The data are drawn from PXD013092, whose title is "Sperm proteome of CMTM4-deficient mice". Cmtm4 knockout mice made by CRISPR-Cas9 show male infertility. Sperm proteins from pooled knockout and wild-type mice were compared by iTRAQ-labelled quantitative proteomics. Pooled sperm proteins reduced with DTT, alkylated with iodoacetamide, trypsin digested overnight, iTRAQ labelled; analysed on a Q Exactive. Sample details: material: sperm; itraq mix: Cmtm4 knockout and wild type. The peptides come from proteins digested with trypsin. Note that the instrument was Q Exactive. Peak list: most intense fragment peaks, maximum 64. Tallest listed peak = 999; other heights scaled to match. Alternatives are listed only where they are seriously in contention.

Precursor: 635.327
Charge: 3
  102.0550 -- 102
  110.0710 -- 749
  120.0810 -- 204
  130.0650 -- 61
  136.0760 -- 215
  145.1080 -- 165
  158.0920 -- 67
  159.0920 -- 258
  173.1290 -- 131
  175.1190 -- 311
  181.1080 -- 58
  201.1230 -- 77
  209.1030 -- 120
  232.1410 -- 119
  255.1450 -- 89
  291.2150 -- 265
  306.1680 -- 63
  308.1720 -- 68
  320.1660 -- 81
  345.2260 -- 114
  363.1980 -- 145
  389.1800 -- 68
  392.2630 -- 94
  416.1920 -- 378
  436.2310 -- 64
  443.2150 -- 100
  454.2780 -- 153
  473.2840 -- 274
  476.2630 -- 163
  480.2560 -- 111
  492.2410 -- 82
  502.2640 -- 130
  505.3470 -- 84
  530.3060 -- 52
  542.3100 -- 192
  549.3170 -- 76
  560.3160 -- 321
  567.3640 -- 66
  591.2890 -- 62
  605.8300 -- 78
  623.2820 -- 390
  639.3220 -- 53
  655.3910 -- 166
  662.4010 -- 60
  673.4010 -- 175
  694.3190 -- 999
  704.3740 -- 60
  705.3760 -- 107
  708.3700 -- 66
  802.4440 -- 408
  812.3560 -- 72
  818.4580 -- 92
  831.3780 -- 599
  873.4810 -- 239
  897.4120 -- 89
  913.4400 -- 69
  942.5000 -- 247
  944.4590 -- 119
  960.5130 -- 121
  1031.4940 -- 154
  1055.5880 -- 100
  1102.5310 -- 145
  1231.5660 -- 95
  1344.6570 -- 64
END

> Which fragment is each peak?
y_1 +R (175.1190), y_3 +ST (363.1980), y_4 +E (492.2410), y_5 +M (623.2820), y_6 +A (694.3190), y_7 +H (831.3780), y_7++ (416.1920), y_8 +L (944.4590), y_9 +S (1031.4940), y_10 +A (1102.5310), y_11 +E (1231.5660), y_12 +L (1344.6570), b_1 +(itraq4)-S (232.1410), b_2 +L (345.2260), b_3 +Q (473.2840), b_4 +S (560.3160), b_5 +L (673.4010), b_6 +E (802.4440), b_7 +A (873.4810), b_8 +S (960.5130), b_10++ +LH (605.8300), y_1-NH3 (158.0920), b_4-H2O (542.3100), b_5-H2O (655.3910), b_8-H2O (942.5000), b_9-H2O (1055.5880), internal SL-CO (173.1290), internal HA-CO (181.1080), internal SL (201.1230), internal HA (209.1030), imm. E (102.0550), imm. H (110.0710), whole tag (145.1080)

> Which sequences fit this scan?
(itraq4)-SLQSLEASLHAMESTR
Conf.: high

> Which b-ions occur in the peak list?
b1, b2, b3, b4, b5, b6, b7, b8 and b10.

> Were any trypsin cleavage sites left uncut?
No.

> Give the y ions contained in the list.
y1, y3, y4, y5, y6, y7, y8, y9, y10, y11 and y12.

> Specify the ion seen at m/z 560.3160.
The ion b_4 gives the peak at m/z 560.3160; it corresponds to the first 4 residues (SLQS), charge 1+.